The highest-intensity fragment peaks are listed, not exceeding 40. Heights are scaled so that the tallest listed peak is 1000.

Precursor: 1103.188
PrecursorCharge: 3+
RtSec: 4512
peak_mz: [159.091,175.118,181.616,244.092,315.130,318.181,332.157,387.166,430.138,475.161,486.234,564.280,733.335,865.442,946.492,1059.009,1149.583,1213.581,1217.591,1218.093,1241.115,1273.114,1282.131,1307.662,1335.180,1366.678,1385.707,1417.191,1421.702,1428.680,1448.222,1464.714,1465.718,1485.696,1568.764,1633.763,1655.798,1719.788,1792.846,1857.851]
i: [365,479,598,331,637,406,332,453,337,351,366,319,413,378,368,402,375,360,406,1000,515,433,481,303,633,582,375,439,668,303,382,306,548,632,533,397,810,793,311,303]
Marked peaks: 175.118 = y1 | 315.130 = b3 | 318.181 = internal GFL | 475.161 = b4 | 564.280 = y4 | 865.442 = y7 | 1059.009 = y20(2+) | 1149.583 = y11-CH4SO | 1213.581 = y11 | 1217.591 = y23(2+) | 1218.093 = y23(2+) 13C | 1273.114 = y24-NH3(2+) | 1307.662 = y13-CH4SO | 1366.678 = y26(2+) | 1417.191 = y27(2+) | 1421.702 = y15-CH4SO | 1428.680 = y14 | 1485.696 = y15 | 1568.764 = y16-CH4SO | 1655.798 = y17-CH4SO | 1719.788 = y17 | 1792.846 = y18-CH4SO
Sequence: ADQC(cam)TGLQGFLIFHSFGGGTGSGFTSLLM(ox)ER, strong, 90%
Elemental formula: C145H219N39O46S2; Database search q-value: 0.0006; Measured neutral mass: 3306.542 Da; Residues whose order the peaks leave open: A1-Q3, G6-Q8, G9-L11, I12-H14, S15-F16, G18-T20, G21-F24, T25-L27, L28-E30

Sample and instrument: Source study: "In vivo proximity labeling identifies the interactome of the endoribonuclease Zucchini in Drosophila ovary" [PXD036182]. Sample origin: Drosophila melanogaster. Experimental condition: material: ovary; genotype: transgenic Zucchini-TurboID; treatment: bait: Zucchini-TurboID; extract: streptavidin-enriched biotinylated peptides. The digesting enzyme was trypsin. MS2 spectra: HCD, acquired on Orbitrap Eclipse.